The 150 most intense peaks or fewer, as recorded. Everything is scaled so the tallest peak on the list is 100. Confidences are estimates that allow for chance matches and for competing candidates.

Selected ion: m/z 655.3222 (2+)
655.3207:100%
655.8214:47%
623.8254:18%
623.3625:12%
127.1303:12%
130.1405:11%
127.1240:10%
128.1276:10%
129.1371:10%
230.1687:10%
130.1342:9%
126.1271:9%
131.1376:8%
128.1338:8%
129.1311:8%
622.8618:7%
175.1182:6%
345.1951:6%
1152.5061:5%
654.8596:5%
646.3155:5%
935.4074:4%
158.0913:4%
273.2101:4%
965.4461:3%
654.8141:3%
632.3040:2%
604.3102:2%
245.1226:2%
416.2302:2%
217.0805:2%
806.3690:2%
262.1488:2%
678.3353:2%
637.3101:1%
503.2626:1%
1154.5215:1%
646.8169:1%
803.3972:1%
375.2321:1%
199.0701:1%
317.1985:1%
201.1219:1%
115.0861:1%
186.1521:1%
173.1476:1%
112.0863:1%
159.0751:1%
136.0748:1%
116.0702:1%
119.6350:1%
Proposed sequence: (tmt)-DASESSELSR - 99%
Formula: C49[13C]4H89N14[15N]O23; Calculated monoisotopic mass: 1308.6360 Da; Explained intensity: 81%; Cleavages seen: 8 of 9; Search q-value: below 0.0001
Marked peaks: 112.0863 is immonium R-NH3; 126.1271 is tag reporter; 127.1240 is tag reporter; 127.1303 is tag reporter; 128.1276 is tag reporter; 128.1338 is tag reporter; 129.1311 is tag reporter; 129.1371 is tag reporter; 130.1342 is tag reporter; 130.1405 is tag reporter; 131.1376 is tag reporter; 158.0913 is y1-NH3; 175.1182 is y1; 230.1687 is tag ion; 245.1226 is y2-NH3; 262.1488 is y2; 317.1985 is a1; 345.1951 is b1; 375.2321 is y3; 416.2302 is b2; 503.2626 is b3; 604.3102 is a4; 632.3040 is b4; 646.3155 is parent-H2O++; 646.8169 is parent-H2O++ iso1; 655.3207 is parent++; 655.8214 is parent++ iso1; 678.3353 is y6; 806.3690 is b6; 935.4074 is b7; 965.4461 is y9

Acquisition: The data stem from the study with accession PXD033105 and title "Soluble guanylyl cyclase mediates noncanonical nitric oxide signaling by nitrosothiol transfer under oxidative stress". Species in the dataset: Mus musculus and Rattus norvegicus. Peptides were generated by digestion with trypsin. For these measurements the instrument was Q Exactive HF.